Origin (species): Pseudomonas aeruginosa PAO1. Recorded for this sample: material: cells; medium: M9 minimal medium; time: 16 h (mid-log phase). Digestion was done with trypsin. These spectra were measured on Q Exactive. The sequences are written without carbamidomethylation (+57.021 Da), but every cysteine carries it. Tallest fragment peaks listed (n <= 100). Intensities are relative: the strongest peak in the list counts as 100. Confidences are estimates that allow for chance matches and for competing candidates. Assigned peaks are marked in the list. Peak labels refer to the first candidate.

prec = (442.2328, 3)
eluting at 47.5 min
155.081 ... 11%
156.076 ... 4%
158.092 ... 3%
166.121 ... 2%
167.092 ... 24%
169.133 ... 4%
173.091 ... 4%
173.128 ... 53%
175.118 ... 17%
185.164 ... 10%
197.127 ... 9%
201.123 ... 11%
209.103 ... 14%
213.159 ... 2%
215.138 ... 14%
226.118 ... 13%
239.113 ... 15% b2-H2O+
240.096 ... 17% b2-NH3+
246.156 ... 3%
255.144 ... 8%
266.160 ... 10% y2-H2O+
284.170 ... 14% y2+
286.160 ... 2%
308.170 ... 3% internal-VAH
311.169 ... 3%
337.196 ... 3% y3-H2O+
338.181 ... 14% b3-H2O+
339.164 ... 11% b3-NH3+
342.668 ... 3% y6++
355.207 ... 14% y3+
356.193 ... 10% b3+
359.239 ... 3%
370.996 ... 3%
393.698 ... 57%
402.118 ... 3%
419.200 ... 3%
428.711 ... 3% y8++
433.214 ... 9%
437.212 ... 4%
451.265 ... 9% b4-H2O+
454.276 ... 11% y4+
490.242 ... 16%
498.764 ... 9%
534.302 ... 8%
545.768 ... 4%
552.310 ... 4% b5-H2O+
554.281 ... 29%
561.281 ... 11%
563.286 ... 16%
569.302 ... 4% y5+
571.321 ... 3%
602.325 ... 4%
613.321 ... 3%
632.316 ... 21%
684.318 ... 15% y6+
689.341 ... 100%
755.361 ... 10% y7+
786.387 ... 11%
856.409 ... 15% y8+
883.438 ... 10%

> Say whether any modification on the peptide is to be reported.
The answer is no.

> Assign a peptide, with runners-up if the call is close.
#1 QQVITADDVAHK	99%

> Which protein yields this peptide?
Probable ATP-dependent RNA helicase (PA3466, Q9HYE0), residues 224 to 235.